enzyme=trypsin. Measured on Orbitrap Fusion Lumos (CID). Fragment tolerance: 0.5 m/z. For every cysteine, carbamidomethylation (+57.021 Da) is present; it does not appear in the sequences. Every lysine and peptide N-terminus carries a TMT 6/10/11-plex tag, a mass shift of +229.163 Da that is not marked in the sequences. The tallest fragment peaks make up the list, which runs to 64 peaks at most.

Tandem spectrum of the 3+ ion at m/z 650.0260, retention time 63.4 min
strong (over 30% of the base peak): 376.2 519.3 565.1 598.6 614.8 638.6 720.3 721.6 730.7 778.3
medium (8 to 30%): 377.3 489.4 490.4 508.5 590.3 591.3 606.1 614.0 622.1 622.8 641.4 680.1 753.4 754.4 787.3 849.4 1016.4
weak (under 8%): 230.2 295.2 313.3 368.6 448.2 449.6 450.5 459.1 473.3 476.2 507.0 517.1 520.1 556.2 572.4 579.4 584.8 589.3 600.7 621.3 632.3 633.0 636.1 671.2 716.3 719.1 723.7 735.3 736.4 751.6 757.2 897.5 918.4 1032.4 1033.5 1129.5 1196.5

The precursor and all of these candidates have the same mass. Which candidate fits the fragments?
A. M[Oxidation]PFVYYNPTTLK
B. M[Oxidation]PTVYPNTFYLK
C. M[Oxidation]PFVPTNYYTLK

C, namely M[Oxidation]PFVPTNYYTLK.

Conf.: 0.99
Marked peaks: y1 376.2, y2 489.4, y3 590.3, y4 753.4, y8++ 614.8, b3 621.3, b4 720.3, b6 918.4, b7 1032.4, b8++ 598.6, b9++ 680.1, b10++ 730.7, b11++ 787.3, y3-H2O 572.4, y4-H2O 735.3, b8-H2O++ 589.3, b10-H2O++ 721.6, y2 iso1 490.4, y3 iso1 591.3, y4-H2O iso1 736.4, y4 iso1 754.4, b7 iso1 1033.5